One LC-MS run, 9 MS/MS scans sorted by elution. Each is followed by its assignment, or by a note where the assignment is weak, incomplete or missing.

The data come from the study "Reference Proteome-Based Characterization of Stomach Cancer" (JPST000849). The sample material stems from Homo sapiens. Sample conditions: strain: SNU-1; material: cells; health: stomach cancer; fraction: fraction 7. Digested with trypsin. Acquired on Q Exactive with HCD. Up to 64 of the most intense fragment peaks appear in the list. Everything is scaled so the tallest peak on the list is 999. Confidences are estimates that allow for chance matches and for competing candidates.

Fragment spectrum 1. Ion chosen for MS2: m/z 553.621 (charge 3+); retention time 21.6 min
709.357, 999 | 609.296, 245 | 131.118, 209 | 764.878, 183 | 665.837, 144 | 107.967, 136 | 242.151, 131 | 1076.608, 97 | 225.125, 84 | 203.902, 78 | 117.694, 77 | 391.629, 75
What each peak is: 709.357: y12^2, 609.296: y10^2, 764.878: y13-17^2, 665.837: y11^2, 242.151: b2, 225.125: b2-17
Assignment: LQSIGTENTEENR[+6.0201]R[+6.0201]
Reliability: about even
Could also be: none

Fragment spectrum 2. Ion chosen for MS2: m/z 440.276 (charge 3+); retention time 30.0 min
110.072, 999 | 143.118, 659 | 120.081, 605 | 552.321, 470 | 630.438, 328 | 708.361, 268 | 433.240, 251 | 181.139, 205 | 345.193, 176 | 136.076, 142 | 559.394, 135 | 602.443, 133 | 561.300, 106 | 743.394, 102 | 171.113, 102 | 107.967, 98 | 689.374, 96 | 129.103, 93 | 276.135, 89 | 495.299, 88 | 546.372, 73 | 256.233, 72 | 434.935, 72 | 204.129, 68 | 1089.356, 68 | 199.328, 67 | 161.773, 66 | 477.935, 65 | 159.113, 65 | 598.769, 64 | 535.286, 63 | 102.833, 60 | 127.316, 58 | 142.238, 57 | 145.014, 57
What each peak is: 110.072: immonium H, 552.321: y5, 630.438: b6, 181.139: y1, 345.193: y6^2, 559.394: b5, 602.443: a6, 743.394: y7-17, 689.374: y6, 495.299: y4, 535.286: y5-17
Assignment: R[+6.0201]VLIAAHGNSLR[+6.0201]
Reliability: more likely than not
Could also be: none

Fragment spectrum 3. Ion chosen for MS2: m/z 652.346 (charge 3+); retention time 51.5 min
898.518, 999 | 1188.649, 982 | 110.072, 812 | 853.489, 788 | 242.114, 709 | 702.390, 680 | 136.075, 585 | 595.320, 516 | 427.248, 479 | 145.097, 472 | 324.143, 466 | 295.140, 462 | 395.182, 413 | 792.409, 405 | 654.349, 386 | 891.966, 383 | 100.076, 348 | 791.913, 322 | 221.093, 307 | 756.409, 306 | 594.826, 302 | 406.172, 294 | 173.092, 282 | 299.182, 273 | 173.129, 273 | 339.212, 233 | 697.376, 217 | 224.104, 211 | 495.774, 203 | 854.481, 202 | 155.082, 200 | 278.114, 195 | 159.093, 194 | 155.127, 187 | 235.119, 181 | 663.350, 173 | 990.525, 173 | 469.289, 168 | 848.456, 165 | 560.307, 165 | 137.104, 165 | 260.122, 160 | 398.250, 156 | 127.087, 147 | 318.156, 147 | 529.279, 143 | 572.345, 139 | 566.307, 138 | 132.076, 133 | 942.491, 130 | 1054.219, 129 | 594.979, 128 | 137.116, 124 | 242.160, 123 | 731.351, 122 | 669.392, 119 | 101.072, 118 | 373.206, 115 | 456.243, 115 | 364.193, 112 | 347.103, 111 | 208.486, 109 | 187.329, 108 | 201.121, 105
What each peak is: 1188.649: y12, 110.072: immonium H, 853.489: y9, 242.114: b3-18, 427.248: y9^2, 145.097: a2, 324.143: WH internal, 395.182: AWH internal, 792.409: y15^2+i, 654.349: y13-18^2, 891.966: y17^2, 791.913: y15^2, 756.409: y14^2, 594.826: y12^2, 173.092: b2, 299.182: y3, 495.774: y10^2, 155.082: b2-18, 159.093: immonium W, 155.127: y1, 235.119: HP internal, 663.350: y13^2, 469.289: y5, 848.456: y16^2, 260.122: b3, 398.250: y4, 942.491: y18^2, 137.116: y1-18, 242.160: y2, 669.392: y7, 373.206: b4, 456.243: PSTVA internal
Assignment: ATSLAWHPTHPSTVAVGSK[+8.0142]
Reliability: almost certain
Could also be: none
Bond coverage: 15 of 18 | Species: Homo sapiens | Stretches of unproven order: P8-T9, P11-S12, T13-V14

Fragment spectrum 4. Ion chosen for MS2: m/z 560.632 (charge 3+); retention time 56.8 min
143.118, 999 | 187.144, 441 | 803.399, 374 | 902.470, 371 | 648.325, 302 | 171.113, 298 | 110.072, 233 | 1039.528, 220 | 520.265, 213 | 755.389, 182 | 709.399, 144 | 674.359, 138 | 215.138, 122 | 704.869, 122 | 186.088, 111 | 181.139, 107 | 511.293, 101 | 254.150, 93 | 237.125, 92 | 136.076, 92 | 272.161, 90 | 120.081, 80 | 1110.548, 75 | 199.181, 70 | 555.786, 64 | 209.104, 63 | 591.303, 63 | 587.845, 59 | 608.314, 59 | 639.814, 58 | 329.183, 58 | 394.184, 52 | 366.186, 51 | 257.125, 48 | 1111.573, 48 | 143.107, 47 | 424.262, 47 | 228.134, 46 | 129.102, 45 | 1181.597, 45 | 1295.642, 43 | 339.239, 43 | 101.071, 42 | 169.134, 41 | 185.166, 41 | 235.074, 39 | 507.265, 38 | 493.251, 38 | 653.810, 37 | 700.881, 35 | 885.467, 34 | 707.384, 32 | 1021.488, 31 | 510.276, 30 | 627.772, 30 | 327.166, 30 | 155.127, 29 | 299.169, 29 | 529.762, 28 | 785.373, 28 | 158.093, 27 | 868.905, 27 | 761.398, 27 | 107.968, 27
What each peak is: 143.118: a2, 187.144: IT-28 internal, 803.399: y7, 902.470: y8, 648.325: y12^2, 171.113: b2, 110.072: immonium H, 1039.528: y9, 520.265: y9^2, 755.389: y14^2, 674.359: y6, 215.138: IT internal, 704.869: y13^2, 186.088: NA internal, 181.139: y1, 511.293: y5, 254.150: b3-18, 136.076: immonium Y, 272.161: b3, 555.786: y10^2, 209.104: AH internal, 591.303: y11^2, 639.814: y12-17^2, 329.183: TIN internal, 394.184: NAAH internal, 257.125: NAA internal, 424.262: y4, 228.134: IN internal, 1181.597: y11, 1295.642: y12, 299.169: INA internal, 158.093: NA-28 internal, 761.398: b8-17
Assignment: GITINAAHVEYSTAAR[+6.0201]
Reliability: almost certain
Could also be: none
Bond coverage: 12 of 15 | Species: Homo sapiens | Stretches of unproven order: G1-I2, T13-A15

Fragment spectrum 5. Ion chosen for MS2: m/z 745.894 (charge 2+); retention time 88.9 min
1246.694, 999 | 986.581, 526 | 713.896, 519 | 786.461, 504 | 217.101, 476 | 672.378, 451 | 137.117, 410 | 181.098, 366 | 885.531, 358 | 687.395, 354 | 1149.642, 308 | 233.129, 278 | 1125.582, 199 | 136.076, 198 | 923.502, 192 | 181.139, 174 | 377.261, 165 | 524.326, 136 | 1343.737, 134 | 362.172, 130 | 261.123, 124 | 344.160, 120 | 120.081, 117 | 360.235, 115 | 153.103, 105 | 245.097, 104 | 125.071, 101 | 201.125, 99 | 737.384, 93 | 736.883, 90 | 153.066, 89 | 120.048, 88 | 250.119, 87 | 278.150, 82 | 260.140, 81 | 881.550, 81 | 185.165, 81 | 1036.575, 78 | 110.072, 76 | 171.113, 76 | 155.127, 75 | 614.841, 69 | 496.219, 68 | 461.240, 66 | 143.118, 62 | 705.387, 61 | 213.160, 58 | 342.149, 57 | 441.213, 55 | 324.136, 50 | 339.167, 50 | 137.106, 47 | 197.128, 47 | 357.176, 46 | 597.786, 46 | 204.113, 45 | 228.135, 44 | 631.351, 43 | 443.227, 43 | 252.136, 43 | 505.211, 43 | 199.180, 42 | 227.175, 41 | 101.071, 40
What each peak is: 1246.694: y10, 986.581: y8, 713.896: prec-64^2, 786.461: y6, 217.101: a2, 672.378: y11^2, 181.098: b2-64, 885.531: y7, 687.395: y5, 1149.642: y9, 233.129: PY-28 internal, 136.076: immonium Y, 181.139: y1, 377.261: y3, 524.326: y4, 1343.737: y11, 362.172: PYT internal, 261.123: PY internal, 344.160: PYT-18 internal, 120.081: immonium F, 360.235: y3-17, 245.097: b2, 201.125: TV internal, 737.384: prec-17^2, 736.883: prec-18^2, 120.048: a1, 278.150: b3-64, 614.841: y10-18^2, 461.240: PYTV internal, 342.149: b3, 441.213: b4-64, 324.136: b3-18, 197.128: PV internal, 505.211: b4
Assignment: M[+15.9949]PPYTVVYFPVR[+6.0201]
Reliability: almost certain
Could also be: none
Bond coverage: 10 of 11 | Species: Homo sapiens | Stretches of unproven order: P10-V11

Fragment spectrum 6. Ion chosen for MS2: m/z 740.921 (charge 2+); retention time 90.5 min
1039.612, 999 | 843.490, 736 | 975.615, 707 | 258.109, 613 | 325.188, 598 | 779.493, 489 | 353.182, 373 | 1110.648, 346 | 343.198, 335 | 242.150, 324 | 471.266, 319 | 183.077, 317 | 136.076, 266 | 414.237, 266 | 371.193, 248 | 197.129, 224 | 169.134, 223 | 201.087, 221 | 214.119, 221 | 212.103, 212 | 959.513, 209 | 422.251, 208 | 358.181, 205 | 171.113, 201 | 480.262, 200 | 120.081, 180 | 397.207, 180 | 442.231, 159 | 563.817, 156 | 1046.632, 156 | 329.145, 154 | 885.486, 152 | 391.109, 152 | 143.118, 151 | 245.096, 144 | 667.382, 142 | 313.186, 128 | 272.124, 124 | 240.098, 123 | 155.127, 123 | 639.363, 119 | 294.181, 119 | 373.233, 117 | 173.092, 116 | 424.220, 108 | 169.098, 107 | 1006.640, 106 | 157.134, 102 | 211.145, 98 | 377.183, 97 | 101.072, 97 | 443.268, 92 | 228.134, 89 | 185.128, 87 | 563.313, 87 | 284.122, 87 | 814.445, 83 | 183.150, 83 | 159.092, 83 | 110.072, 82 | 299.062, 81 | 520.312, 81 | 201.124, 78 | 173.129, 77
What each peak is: 1039.612: y9, 843.490: y7, 975.615: y9-64, 258.109: b3, 779.493: y7-64, 353.182: b4-18, 1110.648: y10, 343.198: a4, 242.150: AGL internal, 471.266: PM[+15.9949]II internal, 183.077: b2-18, 414.237: a5, 371.193: b4, 201.087: b2, 422.251: y7^2, 358.181: PM[+15.9949]I internal, 120.081: immonium F, 442.231: b5, 667.382: PVPM[+15.9949]II internal, 313.186: AGLA internal, 240.098: b3-18, 155.127: y1, 294.181: PVP internal, 373.233: y3, 173.092: a2, 424.220: b5-18, 520.312: y9^2
Assignment: EAGLAPVPM[+15.9949]IIFAK[+8.0142]
Reliability: almost certain
Could also be: none
Bond coverage: 7 of 13 | Species: Homo sapiens | Stretches of unproven order: E1-A2, P6-V7, P8-I11, F12-A13

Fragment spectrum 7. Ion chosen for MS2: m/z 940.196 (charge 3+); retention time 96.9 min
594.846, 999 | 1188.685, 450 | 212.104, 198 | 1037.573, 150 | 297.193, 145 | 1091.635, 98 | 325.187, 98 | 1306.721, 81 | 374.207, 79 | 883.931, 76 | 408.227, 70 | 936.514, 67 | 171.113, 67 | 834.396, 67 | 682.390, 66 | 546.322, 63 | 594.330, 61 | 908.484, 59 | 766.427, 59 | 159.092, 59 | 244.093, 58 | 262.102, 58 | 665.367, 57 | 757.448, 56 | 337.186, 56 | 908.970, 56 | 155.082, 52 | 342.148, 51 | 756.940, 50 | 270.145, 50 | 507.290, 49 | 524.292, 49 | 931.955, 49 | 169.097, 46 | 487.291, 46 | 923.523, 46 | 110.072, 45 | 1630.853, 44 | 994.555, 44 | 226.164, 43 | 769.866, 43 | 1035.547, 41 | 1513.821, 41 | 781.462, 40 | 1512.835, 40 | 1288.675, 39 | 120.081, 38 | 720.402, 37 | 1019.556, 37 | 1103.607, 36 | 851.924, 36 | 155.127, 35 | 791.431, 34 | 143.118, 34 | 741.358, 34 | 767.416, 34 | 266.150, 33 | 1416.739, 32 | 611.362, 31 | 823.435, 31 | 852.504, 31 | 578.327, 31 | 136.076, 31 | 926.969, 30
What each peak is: 594.846: y14^2, 1188.685: y14, 212.104: PGG internal, 1037.573: b10, 1091.635: y13, 325.187: PGGL internal, 1306.721: b13, 408.227: PPAAA internal, 936.514: b9, 171.113: b2, 682.390: y8, 546.322: y13^2, 594.330: y7-17, 665.367: y8-17, 757.448: y18^2+i, 337.186: PPAA internal, 155.082: PG internal, 342.148: PPM[+15.9949] internal, 756.940: y18^2, 270.145: TPA internal, 507.290: PPAAAV internal, 169.097: PA internal, 923.523: y11, 226.164: y2, 781.462: y9, 1512.835: y18, 1288.675: b13-18, 1019.556: b10-18, 155.127: y1, 143.118: a2, 266.150: PPA internal, 611.362: y7, 823.435: b8, 852.504: y10
Assignment: AVTPPM[+15.9949]PLLTPATPGGLPPAAAVAAAAATAK[+8.0142]
Reliability: highly likely
Could also be: none
Bond coverage: 14 of 30 | Species: Homo sapiens | Stretches of unproven order: A1-V2, T3-L8, P11-T13, P14-L17, P19-A20, A25-T29

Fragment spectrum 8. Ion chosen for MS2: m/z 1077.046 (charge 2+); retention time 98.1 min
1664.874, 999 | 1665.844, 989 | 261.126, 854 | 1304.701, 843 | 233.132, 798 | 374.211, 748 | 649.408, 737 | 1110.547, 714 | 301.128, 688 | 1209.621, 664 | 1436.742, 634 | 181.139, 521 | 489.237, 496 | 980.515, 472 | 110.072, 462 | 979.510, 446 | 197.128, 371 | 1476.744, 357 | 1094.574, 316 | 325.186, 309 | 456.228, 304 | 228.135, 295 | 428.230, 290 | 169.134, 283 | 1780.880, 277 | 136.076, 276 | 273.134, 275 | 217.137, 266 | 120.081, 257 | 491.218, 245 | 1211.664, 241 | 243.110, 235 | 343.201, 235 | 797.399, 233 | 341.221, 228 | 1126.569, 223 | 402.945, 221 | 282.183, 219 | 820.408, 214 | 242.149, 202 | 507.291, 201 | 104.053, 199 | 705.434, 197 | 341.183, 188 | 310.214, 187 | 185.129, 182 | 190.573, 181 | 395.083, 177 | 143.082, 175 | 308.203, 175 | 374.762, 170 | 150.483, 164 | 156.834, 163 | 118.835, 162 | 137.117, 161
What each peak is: 1664.874: y16, 261.126: b2, 1304.701: y12-18, 233.132: a2, 374.211: b3, 649.408: y6, 1110.547: y10, 1209.621: y11, 1436.742: y14, 181.139: y1, 489.237: b4, 980.515: y9+i, 979.510: y9, 197.128: b2-64, 456.228: PMGGI internal, 228.135: GGI internal, 243.110: GNA internal, 104.053: immonium M, 310.214: b3-64, 185.129: AI internal
Assignment: M[+15.9949]LLDPMGGIVMTNDGNAILR[+6.0201]
Reliability: highly likely
Could also be: none
Bond coverage: 9 of 19 | Species: Homo sapiens | Stretches of unproven order: M1-L2, P5-M6, G7-I9, T12-D14, G15-L19

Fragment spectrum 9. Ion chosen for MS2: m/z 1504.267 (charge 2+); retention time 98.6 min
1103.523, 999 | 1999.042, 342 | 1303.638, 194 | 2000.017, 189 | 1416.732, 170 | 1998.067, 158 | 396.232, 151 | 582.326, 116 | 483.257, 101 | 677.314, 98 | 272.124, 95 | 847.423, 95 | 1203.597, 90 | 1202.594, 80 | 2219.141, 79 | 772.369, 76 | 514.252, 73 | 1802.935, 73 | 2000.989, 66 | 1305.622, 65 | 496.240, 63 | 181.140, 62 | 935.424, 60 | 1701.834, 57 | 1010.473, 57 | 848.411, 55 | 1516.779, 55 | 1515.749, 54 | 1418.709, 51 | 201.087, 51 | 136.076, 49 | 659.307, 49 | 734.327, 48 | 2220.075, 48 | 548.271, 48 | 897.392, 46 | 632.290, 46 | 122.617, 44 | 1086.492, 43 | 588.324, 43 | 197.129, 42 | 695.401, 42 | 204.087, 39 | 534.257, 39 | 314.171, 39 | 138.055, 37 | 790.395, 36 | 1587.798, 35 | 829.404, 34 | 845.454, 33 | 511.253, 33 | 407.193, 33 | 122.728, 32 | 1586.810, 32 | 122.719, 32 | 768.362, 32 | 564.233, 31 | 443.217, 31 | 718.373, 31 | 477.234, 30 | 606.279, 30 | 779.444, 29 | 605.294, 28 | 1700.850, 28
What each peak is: 1103.523: y9, 1303.638: y11, 1416.732: y12, 1998.067: y18, 396.232: y3, 582.326: PVTNAV internal, 483.257: PVTNA internal, 677.314: b6, 272.124: AEA internal, 847.423: b8, 1203.597: y10+i, 1202.594: y10, 2219.141: b21-17, 772.369: y6, 514.252: b5, 496.240: b5-18, 181.140: y1, 935.424: y7, 1010.473: b9, 201.087: AE internal, 136.076: immonium Y, 659.307: b6-18, 1086.492: y9-17, 197.129: PV internal, 314.171: b3, 790.395: b7, 829.404: b8-18, 511.253: y4, 1586.810: y14, 443.217: b4, 477.234: EAYL internal, 1700.850: y15
Assignment: EIAEAYLGYPVTNAVITVPAYFNDSQR[+6.0201]
Reliability: almost certain
Could also be: none
Bond coverage: 18 of 26 | Species: Homo sapiens | Stretches of unproven order: E1-A3, P10-T12, A14-V15, P19-A20, F22-N23, S25-Q26